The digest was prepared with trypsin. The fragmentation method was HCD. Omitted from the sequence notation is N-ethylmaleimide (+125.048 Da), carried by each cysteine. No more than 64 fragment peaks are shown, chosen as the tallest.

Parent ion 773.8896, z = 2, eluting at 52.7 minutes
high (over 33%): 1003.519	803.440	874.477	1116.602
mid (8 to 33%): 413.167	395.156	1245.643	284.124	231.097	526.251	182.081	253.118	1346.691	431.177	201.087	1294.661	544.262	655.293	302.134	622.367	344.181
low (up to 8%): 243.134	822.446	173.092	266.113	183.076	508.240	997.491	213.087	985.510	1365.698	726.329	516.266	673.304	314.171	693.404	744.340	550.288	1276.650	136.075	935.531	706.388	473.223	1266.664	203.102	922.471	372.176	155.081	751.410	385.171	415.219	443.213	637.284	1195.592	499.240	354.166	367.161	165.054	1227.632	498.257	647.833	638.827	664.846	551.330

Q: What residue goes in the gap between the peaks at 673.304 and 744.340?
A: Observed difference: 71.036. Matching residue: alanine (A). Residue mass: 71.037.

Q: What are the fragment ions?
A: 182.081 is y1 +Y; 253.118 is y2 +A; 550.288 is y5 +PTV; 706.388 is y6 +R; 803.440 is y7 +P; 874.477 is y8 +A; 1003.519 is y9 +E; 1116.602 is y10 +L; 1245.643 is y11 +E; 1346.691 is y12 +T; 201.087 is b2 +EA; 302.134 is b3 +T; 431.177 is b4 +E; 544.262 is b5 +L; 673.304 is b6 +E; 744.340 is b7 +A; 997.491 is b9 +PR; 1195.592 is b11 +PT; 1294.661 is b12 +V; 647.833 is b12^2; 1365.698 is b13 +A; 985.510 is y9-18; 1227.632 is y11-18; 664.846 is y12-18^2; 183.076 is b2-18; 284.124 is b3-18; 413.167 is b4-18; 526.251 is b5-18; 655.293 is b6-18; 726.329 is b7-18; 1276.650 is b12-18; 638.827 is b12-18^2; 173.092 is a2; 516.266 is a5; 1266.664 is a12; 203.102 is int TE-28; 213.087 is int TE-18; 231.097 is int TE; 243.134 is int EL; 314.171 is int LEA; 344.181 is int TEL; 354.166 is int ELE-18; 372.176 is int ELE; 415.219 is int ATEL; 443.213 is int ELEA; 473.223 is int TELE; 551.330 is int PRPTV; 622.367 is int PRPTVA; 136.075 is Imm-Y

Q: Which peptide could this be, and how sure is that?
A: EATELEAPRPTVAY (99%)

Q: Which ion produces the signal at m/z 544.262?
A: The peak at m/z 544.262 comes from b5, that is, the first 5 residues (EATEL), charge 1+.